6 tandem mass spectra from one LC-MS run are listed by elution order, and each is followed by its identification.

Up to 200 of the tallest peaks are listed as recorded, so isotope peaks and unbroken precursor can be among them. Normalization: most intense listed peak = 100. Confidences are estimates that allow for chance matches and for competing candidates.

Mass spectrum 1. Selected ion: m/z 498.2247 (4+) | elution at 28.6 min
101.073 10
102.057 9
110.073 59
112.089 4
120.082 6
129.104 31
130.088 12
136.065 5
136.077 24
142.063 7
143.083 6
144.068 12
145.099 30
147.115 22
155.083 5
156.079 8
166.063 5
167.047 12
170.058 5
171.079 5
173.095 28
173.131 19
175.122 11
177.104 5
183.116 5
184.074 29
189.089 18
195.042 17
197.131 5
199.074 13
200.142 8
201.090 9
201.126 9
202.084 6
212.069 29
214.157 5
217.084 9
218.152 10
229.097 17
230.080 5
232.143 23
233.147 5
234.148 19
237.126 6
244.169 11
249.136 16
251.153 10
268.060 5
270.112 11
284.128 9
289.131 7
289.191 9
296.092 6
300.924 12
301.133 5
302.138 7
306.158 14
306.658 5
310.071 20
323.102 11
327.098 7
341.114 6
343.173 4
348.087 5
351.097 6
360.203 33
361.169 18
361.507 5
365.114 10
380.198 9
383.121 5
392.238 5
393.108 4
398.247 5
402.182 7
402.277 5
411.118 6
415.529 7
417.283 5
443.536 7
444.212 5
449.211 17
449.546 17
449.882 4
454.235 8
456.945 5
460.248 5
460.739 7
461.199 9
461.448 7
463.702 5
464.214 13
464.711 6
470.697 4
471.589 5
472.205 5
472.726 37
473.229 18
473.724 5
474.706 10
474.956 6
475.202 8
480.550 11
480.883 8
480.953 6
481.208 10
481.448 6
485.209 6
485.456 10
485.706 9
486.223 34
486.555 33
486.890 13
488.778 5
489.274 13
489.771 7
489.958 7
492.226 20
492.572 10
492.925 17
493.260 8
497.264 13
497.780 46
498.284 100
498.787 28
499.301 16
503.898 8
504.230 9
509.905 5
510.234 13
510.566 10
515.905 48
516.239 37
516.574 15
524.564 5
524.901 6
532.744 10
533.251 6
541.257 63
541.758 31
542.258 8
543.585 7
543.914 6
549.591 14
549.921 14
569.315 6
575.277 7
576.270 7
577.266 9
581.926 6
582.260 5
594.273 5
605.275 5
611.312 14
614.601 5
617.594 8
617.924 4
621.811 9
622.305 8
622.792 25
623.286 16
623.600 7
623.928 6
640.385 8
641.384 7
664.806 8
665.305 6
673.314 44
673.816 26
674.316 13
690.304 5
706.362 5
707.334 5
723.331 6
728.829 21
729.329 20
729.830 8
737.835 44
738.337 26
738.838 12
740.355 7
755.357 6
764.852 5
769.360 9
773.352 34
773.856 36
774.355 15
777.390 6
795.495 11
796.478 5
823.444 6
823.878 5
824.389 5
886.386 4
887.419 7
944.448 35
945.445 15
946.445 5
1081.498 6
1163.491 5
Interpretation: NNDTAETYHGFENHQGR (0.99)
Modified residues: none; Intensity explained: 51%; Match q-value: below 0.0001; Taxon: Leuconostoc gelidum; Precursor neutral mass: 1988.870 Da
Peaks accounted for:
- y1, 175.122
- y2, 232.143
- y3, 360.203
- y4 2+, 249.136
- y5, 611.312
- y5 2+, 306.158
- y6, 740.355
- y7, 887.419
- y7 2+, 444.212
- y8, 944.448
- y8 2+, 472.726
- y9, 1081.498
- y9 2+, 541.257
- y9 3+, 361.169
- y10 2+, 622.792
- y10 3+, 415.529
- y11 2+, 673.314
- y11 3+, 449.211
- y12 2+, 737.835
- y12 3+, 492.226
- y13 2+, 773.352
- y13 3+, 515.905
- y14 2+, 823.878
- y14 3+, 549.591
- b2, 229.097
- y3-NH3, 343.173
- y6-NH3, 723.331
- y8-NH3 2+, 464.214
- y9-NH3 2+, 532.744
- y11-NH3 2+, 664.806
- y12-H2O 2+, 728.829
- b2-NH3, 212.069
- b3-NH3, 327.098
- internal TA-CO, 145.099
- internal TA-H2O, 155.083
- internal TA, 173.095
- internal DT-CO, 189.089
- internal DT-H2O, 199.074
- internal AE, 201.090
- internal ND-CO, 202.084
- internal DT, 217.084
- internal ND, 230.080
- internal TAE-H2O, 284.128
- internal YH, 301.133
- internal TAE, 302.138
- internal TYH, 402.182
- Imm-Q, 101.073
- Imm-E, 102.057
- Imm-H, 110.073
- Imm-R-NH3, 112.089
- Imm-F, 120.082
- Imm-Y, 136.077
- y2 13C, 233.147
- y5 2+ 13C, 306.658
- y9 3+ 13C, 361.507
- y11 3+ 13C, 449.546
- y11 3+ 13C2, 449.882
- y8-NH3 2+ 13C, 464.711
- y8 2+ 13C, 473.229
- y13 3+ 13C, 516.239
- y13 3+ 13C2, 516.574
- y9-NH3 2+ 13C, 533.251
- y9 2+ 13C, 541.758
- y9 2+ 13C2, 542.258
- y14 3+ 13C, 549.921
- y11-NH3 2+ 13C, 665.305
- y11 2+ 13C, 673.816
- y11 2+ 13C2, 674.316
- y12-H2O 2+ 13C, 729.329
- y12-H2O 2+ 13C2, 729.830
- y12 2+ 13C, 738.337
- y12 2+ 13C2, 738.838
- y13 2+ 13C, 773.856
- y13 2+ 13C2, 774.355
- y8 13C, 945.445
- y8 13C2, 946.445

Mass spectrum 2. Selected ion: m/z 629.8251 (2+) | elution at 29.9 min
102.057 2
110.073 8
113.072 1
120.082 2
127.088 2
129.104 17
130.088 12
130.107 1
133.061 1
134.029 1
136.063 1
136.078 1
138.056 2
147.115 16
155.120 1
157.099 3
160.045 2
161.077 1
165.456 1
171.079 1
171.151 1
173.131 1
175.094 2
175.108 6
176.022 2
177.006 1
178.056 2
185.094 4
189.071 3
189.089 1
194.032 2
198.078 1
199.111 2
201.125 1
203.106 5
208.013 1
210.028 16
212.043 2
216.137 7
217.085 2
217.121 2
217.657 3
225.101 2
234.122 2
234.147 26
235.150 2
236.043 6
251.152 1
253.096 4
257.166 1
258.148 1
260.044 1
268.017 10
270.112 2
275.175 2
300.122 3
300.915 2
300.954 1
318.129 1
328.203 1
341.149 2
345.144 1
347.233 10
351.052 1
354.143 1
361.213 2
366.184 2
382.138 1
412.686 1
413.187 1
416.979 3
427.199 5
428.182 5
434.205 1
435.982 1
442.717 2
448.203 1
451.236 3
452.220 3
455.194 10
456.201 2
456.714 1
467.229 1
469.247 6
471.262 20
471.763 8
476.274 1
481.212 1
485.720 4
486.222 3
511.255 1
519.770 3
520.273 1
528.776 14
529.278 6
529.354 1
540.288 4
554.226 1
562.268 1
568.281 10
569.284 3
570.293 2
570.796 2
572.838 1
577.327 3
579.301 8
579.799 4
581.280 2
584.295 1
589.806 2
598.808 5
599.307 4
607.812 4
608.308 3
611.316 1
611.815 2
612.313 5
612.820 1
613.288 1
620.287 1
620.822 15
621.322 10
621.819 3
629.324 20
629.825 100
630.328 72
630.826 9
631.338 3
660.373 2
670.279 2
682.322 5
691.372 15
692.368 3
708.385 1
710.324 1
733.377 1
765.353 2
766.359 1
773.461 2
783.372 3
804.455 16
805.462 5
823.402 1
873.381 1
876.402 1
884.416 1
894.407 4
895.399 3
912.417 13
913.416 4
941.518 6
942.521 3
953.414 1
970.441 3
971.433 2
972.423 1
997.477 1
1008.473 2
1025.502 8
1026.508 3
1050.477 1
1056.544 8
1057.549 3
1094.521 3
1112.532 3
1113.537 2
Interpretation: TTDHLNTELSK (0.99)
Modified residues: none; Intensity explained: 71%; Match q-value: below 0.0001; Precursor neutral mass: 1257.636 Da
Peaks accounted for:
- y1, 147.115
- y2, 234.147
- y3, 347.233
- y4, 476.274
- y5, 577.327
- y6, 691.372
- y7, 804.455
- y8, 941.518
- y8 2+, 471.262
- y9, 1056.544
- y9 2+, 528.776
- y10 2+, 579.301
- b2, 203.106
- b4, 455.194
- b5, 568.281
- b6, 682.322
- b7, 783.372
- b8, 912.417
- b8 2+, 456.714
- b9, 1025.502
- b10, 1112.532
- y1-H2O, 129.104
- y1-NH3, 130.088
- y2-H2O, 216.137
- y2-NH3, 217.121
- y9-H2O 2+, 519.770
- b2-H2O, 185.094
- b3-H2O, 300.122
- b8-H2O, 894.407
- b8-NH3 2+, 448.203
- b9-NH3, 1008.473
- b10-H2O, 1094.521
- a2, 175.108
- a4, 427.199
- a5, 540.288
- parent-H2O 2+, 620.822
- parent 2+, 629.825
- internal LS-CO, 173.131
- internal TD-CO, 189.089
- internal LS, 201.125
- internal TD, 217.085
- internal DH-CO, 225.101
- internal HL, 251.152
- internal DH, 253.096
- internal NTE, 345.144
- internal TDH, 354.143
- internal DHL, 366.184
- internal TDHL, 467.229
- Imm-E, 102.057
- Imm-H, 110.073
- y1-H2O 13C, 130.107
- y2 13C, 235.150
- b4 13C, 456.201
- y8 2+ 13C, 471.763
- y9-H2O 2+ 13C, 520.273
- y9 2+ 13C, 529.278
- b5 13C, 569.284
- b5 13C2, 570.293
- y10 2+ 13C, 579.799
- parent-H2O 2+ 13C, 621.322
- parent-H2O 2+ 13C2, 621.819
- parent 2+ 13C, 630.328
- parent 2+ 13C2, 630.826
- y7 13C, 805.462
- b8 13C, 913.416
- y8 13C, 942.521
- b9 13C, 1026.508
- y9 13C, 1057.549
- b10 13C, 1113.537

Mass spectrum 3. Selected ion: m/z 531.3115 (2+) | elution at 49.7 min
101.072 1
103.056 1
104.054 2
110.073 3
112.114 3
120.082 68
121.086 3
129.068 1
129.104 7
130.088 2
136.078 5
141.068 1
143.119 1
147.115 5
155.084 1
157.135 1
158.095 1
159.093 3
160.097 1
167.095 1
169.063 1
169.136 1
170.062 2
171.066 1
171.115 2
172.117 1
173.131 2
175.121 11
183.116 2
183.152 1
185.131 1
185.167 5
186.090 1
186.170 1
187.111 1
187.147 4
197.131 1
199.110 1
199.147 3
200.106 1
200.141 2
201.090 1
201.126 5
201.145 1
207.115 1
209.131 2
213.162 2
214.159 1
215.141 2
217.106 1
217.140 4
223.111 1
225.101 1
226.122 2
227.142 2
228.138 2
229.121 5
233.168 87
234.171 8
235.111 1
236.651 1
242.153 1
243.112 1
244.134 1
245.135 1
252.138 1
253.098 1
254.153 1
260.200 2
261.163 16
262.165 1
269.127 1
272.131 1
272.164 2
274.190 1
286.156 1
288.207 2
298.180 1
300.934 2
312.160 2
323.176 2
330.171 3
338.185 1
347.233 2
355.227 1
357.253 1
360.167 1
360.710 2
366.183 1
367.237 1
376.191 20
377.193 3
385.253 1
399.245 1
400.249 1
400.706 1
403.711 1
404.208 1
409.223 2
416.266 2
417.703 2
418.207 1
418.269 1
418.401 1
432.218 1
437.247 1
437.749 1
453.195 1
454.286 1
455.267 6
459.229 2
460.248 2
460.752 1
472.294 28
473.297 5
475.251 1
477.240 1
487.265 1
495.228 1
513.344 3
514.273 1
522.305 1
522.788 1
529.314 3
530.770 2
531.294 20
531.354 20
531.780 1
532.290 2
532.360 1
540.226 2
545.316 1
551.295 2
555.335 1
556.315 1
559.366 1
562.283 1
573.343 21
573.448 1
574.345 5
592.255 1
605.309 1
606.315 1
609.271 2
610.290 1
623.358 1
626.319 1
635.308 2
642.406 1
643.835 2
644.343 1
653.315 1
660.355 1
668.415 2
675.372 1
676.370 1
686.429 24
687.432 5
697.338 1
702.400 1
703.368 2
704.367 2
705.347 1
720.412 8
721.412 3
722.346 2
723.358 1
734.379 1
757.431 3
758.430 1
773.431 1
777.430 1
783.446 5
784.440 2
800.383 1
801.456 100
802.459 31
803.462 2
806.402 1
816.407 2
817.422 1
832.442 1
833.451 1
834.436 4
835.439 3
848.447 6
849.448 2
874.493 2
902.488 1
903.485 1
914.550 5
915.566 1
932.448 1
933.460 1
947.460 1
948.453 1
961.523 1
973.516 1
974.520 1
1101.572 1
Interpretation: FIDLTPTVR (0.98)
Modified residues: none; Intensity explained: 64%; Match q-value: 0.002; Precursor neutral mass: 1060.608 Da
Peaks accounted for:
- y1, 175.121
- y2, 274.190
- y4, 472.294
- y4 2+, 236.651
- y5, 573.343
- y6, 686.429
- y7, 801.456
- y8, 914.550
- b2, 261.163
- b3, 376.191
- y1-NH3, 158.095
- y4-H2O, 454.286
- y4-NH3, 455.267
- y4-NH3 2+, 228.138
- y5-H2O, 555.335
- y5-NH3, 556.315
- y6-H2O, 668.415
- y7-H2O, 783.446
- a2, 233.168
- parent-H2O 2+, 522.305
- internal TP-CO, 171.115
- internal TV-CO, 173.131
- internal TV-H2O, 183.116
- internal LT-CO, 187.147
- internal LT-H2O, 197.131
- internal TP, 199.110
- internal TV, 201.126
- internal LT, 215.141
- internal ID, 229.121
- internal PTV, 298.180
- internal DLT-H2O, 312.160
- internal DLT, 330.171
- Imm-F, 120.082
- Imm-F 13C, 121.086
- a2 13C, 234.171
- b2 13C, 262.165
- b3 13C, 377.193
- y4 13C, 473.297
- y5 13C, 574.345
- y6 13C, 687.432
- y7 13C, 802.459
- y7 13C2, 803.462

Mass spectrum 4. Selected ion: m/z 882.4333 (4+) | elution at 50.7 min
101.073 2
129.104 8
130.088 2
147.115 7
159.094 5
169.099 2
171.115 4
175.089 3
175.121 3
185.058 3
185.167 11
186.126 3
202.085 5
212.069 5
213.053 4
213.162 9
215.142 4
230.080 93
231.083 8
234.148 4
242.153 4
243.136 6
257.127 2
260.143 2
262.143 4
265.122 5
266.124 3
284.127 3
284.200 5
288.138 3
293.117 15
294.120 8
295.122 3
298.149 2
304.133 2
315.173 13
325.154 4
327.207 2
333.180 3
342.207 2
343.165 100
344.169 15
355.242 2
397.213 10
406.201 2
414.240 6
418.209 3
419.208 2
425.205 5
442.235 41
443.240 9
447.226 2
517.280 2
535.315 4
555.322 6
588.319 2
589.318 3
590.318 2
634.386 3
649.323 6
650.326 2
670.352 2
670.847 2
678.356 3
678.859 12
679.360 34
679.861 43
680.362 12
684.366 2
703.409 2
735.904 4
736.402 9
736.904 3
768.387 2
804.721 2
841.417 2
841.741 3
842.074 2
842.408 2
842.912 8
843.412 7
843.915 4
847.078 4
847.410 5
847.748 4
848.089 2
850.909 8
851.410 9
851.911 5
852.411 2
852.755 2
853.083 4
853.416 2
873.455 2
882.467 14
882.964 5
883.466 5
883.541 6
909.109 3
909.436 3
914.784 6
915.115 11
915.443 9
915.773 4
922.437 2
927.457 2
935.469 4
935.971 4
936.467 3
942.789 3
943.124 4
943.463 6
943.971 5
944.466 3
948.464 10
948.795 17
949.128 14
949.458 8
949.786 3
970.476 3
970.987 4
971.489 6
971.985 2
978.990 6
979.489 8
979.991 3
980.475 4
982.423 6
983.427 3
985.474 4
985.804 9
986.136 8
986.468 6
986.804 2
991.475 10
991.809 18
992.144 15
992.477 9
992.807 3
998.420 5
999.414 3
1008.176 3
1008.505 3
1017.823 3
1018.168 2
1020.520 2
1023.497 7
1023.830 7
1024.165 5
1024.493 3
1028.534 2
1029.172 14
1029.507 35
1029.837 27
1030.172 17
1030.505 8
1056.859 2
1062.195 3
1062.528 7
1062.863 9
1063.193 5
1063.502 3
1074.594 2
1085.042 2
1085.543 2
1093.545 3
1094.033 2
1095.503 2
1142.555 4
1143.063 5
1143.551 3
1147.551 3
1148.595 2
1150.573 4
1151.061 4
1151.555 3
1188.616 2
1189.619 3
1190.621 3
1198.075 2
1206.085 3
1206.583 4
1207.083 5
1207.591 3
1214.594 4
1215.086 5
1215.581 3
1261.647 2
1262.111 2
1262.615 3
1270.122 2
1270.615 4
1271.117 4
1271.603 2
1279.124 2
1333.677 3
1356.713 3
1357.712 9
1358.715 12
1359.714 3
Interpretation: DNLVIETWQQDEVAGKPGAINHISM[Oxidation]DTTNADK (0.90)
Modified residues: oxidation on M25; Intensity explained: 58%; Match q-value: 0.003; Taxon: Leuconostoc gelidum; Precursor neutral mass: 3525.704 Da
Peaks accounted for:
- y1, 147.115
- y2, 262.143
- y3, 333.180
- y4, 447.226
- y6, 649.323
- y9, 998.420
- y16 2+, 850.909
- y19 2+, 978.990
- y20 2+, 1028.534
- y22 2+, 1150.573
- y23 2+, 1214.594
- y25 3+, 914.784
- y26 3+, 948.464
- y27 3+, 991.475
- y28 3+, 1029.172
- y29 3+, 1062.195
- b2, 230.080
- b3, 343.165
- b4, 442.235
- b5, 555.322
- b6, 684.366
- b8, 971.489
- y1-H2O, 129.104
- y1-NH3, 130.088
- y19-NH3 2+, 970.476
- y23-NH3 2+, 1206.085
- y24-NH3 2+, 1270.122
- b2-H2O, 212.069
- b2-NH3, 213.053
- b3-H2O, 325.154
- b4-NH3, 425.205
- b7-NH3, 768.387
- a2, 202.085
- a3, 315.173
- a4, 414.240
- internal VA, 171.115
- internal LV-CO, 185.167
- internal GK, 186.126
- internal LV, 213.162
- internal IE-CO, 215.142
- internal GAI, 242.153
- internal IE, 243.136
- internal QQ, 257.127
- internal TW-CO, 260.143
- internal TW, 288.138
- internal NLV, 327.207
- internal VIE, 342.207
- Imm-Q, 101.073
- Imm-W, 159.094
- b2 13C, 231.083
- b3 13C, 344.169
- b4 13C, 443.240
- y6 13C, 650.326
- y16 2+ 13C, 851.410
- y16 2+ 13C2, 851.911
- y16 2+ 13C3, 852.411
- y25 3+ 13C, 915.115
- y25 3+ 13C2, 915.443
- y25 3+ 13C3, 915.773
- y26 3+ 13C, 948.795
- y26 3+ 13C2, 949.128
- y26 3+ 13C3, 949.458
- y19 2+ 13C, 979.489
- y19 2+ 13C2, 979.991
- y27 3+ 13C, 991.809
- y27 3+ 13C2, 992.144
- y27 3+ 13C3, 992.477
- y9 13C, 999.414
- y28 3+ 13C, 1029.507
- y28 3+ 13C2, 1029.837
- y28 3+ 13C3, 1030.172
- y29 3+ 13C, 1062.528
- y29 3+ 13C2, 1062.863
- y29 3+ 13C3, 1063.193
- y23-NH3 2+ 13C, 1206.583
- y23-NH3 2+ 13C2, 1207.083
- y23-NH3 2+ 13C3, 1207.591
- y23 2+ 13C, 1215.086
- y23 2+ 13C2, 1215.581
- y24-NH3 2+ 13C, 1270.615
- y24-NH3 2+ 13C2, 1271.117
Probably mixed in: EYLPADGNSLLAVQDR, 2+, precursor 880.96. Ions: y1 175.121, b2 293.117, b3 406.201, y3 418.209, y4 517.280, y5 588.319

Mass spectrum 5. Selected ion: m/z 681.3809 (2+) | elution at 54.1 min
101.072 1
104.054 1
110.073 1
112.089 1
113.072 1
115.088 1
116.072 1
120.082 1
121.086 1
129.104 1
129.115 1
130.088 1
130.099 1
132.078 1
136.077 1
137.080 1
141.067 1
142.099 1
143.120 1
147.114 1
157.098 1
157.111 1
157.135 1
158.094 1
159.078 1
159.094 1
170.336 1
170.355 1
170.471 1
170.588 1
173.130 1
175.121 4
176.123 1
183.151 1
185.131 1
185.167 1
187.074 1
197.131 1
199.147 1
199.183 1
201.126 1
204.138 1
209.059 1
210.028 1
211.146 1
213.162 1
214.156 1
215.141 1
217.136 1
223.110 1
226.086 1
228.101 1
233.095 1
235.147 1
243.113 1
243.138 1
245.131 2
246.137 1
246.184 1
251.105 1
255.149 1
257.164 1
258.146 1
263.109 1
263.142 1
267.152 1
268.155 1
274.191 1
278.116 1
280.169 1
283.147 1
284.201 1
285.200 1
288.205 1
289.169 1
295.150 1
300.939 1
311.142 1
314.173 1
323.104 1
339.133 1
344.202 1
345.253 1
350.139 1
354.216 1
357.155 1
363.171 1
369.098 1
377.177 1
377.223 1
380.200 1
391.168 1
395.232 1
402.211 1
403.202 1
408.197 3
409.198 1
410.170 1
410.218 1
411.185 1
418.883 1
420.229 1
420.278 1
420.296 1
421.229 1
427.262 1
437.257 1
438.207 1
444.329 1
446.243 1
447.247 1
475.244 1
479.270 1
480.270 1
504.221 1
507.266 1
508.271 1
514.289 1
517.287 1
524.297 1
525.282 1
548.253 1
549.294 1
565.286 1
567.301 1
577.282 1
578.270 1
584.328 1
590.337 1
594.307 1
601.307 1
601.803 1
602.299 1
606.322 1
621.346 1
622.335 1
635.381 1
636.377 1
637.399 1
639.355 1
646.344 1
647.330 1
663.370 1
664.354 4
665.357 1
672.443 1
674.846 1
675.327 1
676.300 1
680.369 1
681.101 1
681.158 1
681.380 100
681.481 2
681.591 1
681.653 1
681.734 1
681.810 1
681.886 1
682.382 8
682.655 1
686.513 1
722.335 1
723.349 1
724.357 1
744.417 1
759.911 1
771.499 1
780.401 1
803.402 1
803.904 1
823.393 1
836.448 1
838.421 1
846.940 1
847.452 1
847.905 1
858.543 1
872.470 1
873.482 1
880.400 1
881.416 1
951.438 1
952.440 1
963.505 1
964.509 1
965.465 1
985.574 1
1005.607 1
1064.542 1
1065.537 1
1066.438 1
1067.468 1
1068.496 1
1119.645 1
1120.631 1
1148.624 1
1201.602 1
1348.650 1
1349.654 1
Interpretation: NQNFSVDLVVVK (0.90)
Modified residues: none; Intensity explained: 71%; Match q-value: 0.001; Taxon: Leuconostoc gelidum; Precursor neutral mass: 1360.747 Da
Peaks accounted for:
- y1, 147.114
- y2, 246.184
- y3, 345.253
- y4, 444.329
- y6, 672.443
- y7, 771.499
- y8, 858.543
- y9, 1005.607
- y10, 1119.645
- b2, 243.113
- b3, 357.155
- b4, 504.221
- y1-H2O, 129.104
- y1-NH3, 130.088
- b2-NH3, 226.086
- parent 2+, 681.380
- Imm-Q, 101.072
- Imm-F, 120.082
- Imm-F 13C, 121.086
Probably mixed in: ADYSSAVFHGNLGTFWNR, 3+, precursor 681.33. Ions: y1 175.121, b2 187.074, b3 350.139, y3 475.244, y9 1064.542, y10 1201.602

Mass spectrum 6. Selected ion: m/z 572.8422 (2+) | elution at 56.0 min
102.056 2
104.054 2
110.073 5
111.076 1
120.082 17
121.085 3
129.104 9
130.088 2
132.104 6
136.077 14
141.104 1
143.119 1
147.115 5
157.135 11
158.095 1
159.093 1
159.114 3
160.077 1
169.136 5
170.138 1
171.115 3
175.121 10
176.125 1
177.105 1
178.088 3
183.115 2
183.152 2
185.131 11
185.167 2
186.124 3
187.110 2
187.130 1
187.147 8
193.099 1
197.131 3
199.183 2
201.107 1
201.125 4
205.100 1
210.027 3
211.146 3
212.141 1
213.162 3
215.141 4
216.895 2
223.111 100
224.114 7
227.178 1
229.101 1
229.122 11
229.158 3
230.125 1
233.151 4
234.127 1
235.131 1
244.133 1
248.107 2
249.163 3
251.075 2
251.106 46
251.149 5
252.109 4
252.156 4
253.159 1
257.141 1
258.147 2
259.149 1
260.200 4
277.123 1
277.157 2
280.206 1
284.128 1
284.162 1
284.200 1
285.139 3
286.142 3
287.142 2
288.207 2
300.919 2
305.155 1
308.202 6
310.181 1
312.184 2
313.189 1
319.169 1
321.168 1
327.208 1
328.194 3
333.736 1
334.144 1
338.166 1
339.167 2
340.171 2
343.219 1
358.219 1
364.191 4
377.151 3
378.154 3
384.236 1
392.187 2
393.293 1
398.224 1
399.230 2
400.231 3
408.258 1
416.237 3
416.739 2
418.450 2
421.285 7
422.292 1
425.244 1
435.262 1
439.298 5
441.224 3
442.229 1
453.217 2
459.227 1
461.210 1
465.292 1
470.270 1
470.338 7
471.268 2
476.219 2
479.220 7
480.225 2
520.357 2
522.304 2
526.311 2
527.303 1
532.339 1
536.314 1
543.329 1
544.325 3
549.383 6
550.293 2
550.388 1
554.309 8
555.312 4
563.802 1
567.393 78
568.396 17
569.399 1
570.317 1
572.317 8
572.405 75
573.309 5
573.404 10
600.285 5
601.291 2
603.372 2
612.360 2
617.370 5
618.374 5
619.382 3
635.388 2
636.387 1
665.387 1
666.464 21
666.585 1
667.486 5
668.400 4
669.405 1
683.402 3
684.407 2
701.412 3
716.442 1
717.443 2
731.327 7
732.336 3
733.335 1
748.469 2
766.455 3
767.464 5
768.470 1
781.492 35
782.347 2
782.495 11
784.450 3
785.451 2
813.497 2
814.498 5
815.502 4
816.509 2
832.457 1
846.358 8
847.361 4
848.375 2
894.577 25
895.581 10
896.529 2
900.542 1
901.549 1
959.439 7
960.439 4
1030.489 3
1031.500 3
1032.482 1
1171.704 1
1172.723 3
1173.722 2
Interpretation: SYIDVPPLLK (0.99)
Modified residues: none; Intensity explained: 48%; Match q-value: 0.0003; Taxon: Leuconostoc gelidum; Precursor neutral mass: 1143.670 Da
Peaks accounted for:
- y1, 147.115
- y2, 260.200
- y4, 470.338
- y5, 567.393
- y5 2+, 284.200
- y6, 666.464
- y6 2+, 333.736
- y7, 781.492
- y8, 894.577
- b2, 251.106
- b3, 364.191
- b4, 479.220
- y1-H2O, 129.104
- y1-NH3, 130.088
- b4-H2O, 461.210
- a2, 223.111
- internal VP-CO, 169.136
- internal PL-CO, 183.152
- internal VP, 197.131
- internal LL-CO, 199.183
- internal ID-CO, 201.125
- internal PL, 211.146
- internal LL, 227.178
- internal ID, 229.122
- internal YI-CO, 249.163
- internal YI, 277.157
- internal PPL, 308.202
- internal YID, 392.187
- internal PPLL, 421.285
- internal IDVP, 425.244
- Imm-Y, 136.077
- internal VP-CO 13C, 170.138
- a2 13C, 224.114
- internal ID 13C, 230.125
- b2 13C, 252.109
- internal PPLL 13C, 422.292
- b4 13C, 480.225
- y5 13C, 568.396
- y5 13C2, 569.399
- y7 13C, 782.495
- y8 13C, 895.581
Probably mixed in: LALDMFYDR, 2+, precursor 572.29. Ions: y1 175.121, b2 185.131, y3 453.217, y4 600.285, y5 731.327, y6 846.358, y7 959.439

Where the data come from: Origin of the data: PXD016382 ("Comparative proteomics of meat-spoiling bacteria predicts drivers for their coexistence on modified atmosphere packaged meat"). Conditions of this sample: material: bacterial cells; medium: meat simulation medium; time: exponential growth phase. The peptides result from digestion with trypsin. Setup: Q Exactive HF-X, HCD.